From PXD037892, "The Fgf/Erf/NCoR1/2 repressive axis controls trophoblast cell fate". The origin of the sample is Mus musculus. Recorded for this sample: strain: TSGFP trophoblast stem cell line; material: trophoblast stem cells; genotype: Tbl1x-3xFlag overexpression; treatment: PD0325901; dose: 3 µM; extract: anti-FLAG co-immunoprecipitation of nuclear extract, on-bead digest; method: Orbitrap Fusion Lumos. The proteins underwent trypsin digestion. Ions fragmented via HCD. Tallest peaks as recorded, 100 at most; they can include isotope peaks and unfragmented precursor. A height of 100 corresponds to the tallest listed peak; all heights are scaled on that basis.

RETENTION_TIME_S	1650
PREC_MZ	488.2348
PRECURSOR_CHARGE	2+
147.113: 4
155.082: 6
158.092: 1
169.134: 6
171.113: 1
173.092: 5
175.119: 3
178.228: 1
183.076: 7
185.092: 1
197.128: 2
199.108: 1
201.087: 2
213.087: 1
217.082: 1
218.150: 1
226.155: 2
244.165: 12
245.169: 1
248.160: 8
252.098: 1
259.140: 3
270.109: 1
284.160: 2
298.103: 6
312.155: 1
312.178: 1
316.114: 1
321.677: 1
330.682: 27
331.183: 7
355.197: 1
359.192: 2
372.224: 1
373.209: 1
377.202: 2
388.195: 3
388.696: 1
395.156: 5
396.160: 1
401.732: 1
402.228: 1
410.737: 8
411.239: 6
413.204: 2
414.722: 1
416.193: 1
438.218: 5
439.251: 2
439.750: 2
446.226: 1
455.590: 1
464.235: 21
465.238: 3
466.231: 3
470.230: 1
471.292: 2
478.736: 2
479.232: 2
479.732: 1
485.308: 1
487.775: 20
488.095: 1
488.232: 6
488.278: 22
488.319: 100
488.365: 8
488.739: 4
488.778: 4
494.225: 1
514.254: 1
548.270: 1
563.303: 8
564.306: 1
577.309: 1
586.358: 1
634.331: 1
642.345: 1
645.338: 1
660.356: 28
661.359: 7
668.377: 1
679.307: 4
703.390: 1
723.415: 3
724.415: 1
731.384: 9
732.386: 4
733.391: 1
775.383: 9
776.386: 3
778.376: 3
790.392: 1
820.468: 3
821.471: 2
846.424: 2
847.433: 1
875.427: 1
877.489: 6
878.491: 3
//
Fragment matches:
147.113,y1+ +K
248.160,y2+ +T
377.202,y3+ +E
464.235,y4+ +S
563.303,y5+ +V
660.356,y6+ +P
330.682,y6++
775.383,y7+ +D
388.195,y7++
846.424,y8+ +A
201.087,b2+ +EA
316.114,b3+ +D
359.192,y3-H2O+
446.226,y4-H2O+
642.345,y6-H2O+
321.677,y6-H2O++
183.076,b2-H2O+
298.103,b3-H2O+
395.156,b4-H2O+
494.225,b5-H2O+
173.092,a2+
488.232,prec++
169.134,PV-CO internal
185.092,DP-CO internal
197.128,PV internal
213.087,DP internal
217.082,SE internal
284.160,PVS internal
312.155,DPV internal
413.204,PVSE internal
514.254,PVSET internal
331.183,y6++ isotope
388.696,y7++ isotope
396.160,b4-H2O+ isotope
465.238,y4+ isotope
564.306,y5+ isotope
661.359,y6+ isotope
776.386,y7+ isotope
847.433,y8+ isotope
ID: EADPVSETK
Estimated probability: 0.99
Competing matches: -
Formula: C40H66N10O18; Calculated monoisotopic mass: 974.4557 Da; Bonds covered: 8 of 8; Protein match: Formin-binding protein 4 (Fnbp4, Q6ZQ03); Observed mass: 974.455 Da; Residues the ladder does not order: none
Likely interfering peptide: TPVMNSEAK (2+, m/z 488.74): b2+ 199.108, y2+ 218.150, y5+ 548.270, y6+ 679.307, y7+ 778.376, y8+ 875.427